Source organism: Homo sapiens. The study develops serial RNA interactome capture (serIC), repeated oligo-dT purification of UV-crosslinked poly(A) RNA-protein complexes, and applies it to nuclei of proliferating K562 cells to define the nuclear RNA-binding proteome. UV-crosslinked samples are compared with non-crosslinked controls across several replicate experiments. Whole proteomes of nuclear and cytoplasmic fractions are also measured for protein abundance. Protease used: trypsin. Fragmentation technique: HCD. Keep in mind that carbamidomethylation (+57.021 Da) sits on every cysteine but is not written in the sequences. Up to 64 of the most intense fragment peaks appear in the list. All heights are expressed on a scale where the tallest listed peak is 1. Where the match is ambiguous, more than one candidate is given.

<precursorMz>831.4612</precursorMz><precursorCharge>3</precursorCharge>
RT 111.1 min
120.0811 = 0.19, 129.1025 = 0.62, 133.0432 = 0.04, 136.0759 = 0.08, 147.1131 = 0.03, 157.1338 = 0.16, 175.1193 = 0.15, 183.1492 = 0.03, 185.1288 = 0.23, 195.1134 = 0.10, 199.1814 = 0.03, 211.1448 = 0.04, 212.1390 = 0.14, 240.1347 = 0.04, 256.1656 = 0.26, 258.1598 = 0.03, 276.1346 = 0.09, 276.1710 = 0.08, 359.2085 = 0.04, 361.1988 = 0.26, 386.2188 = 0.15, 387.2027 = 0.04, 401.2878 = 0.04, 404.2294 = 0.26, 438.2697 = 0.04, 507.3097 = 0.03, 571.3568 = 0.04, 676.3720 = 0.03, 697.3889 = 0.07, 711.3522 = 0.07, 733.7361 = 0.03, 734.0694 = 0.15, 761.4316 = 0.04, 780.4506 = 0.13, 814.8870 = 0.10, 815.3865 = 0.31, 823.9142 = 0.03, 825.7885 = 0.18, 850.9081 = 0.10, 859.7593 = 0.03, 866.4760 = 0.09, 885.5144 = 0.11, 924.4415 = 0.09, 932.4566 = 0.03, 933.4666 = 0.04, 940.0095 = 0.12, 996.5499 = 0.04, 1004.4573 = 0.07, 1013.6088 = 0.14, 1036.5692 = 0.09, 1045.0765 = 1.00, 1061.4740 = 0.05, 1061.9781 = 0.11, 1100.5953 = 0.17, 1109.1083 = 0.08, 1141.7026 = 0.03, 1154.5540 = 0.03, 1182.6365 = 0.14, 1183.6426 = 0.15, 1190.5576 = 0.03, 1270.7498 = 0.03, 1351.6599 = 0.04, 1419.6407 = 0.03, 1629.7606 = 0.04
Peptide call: KFQPLFGDFAAEKKNQLELLR
Chance of being right: 0.99
Modifications: none | Formula: C116H182N30O31 | Calculated mass: 2491.3587 Da | Precursor error: +1.2 ppm | Matched intensity: 50% | Backbone bonds with an ion: 13 of 20 | Source protein: Ribosome biogenesis regulatory protein homolog (RRS1, Q15050) | Protein positions: 253-273 | Organism: Homo sapiens | Measured neutral mass: 2491.362 Da
Explained peaks: y18^2+ 1045.0765 | b3 404.2294 | imm(F) 120.0811 | parent-17^3+ 825.7885 | y19-17^2+ 1100.5953 | b3-18 386.2188 | y1 175.1193 | y20^2+ 1182.6365 | y8 1013.6088 | y13^2+ 780.4506 | y16^2+ 940.0095 | y7 885.5144 | y18-17^2+ 1036.5692 | y15^2+ 866.4760 | internal FQ 276.1346 | b2 276.1710 | y19^2+ 1109.1083 | b3-17 387.2027 | y3 401.2878 | b12 1351.6599 | b6 761.4316 | y17^2+ 996.5499 | y9^2+ 571.3568 | internal PL 211.1448 | internal PL-28 183.1492 | b2-18 258.1598 | y8^2+ 507.3097 | y10 1270.7498 | y9 1141.7026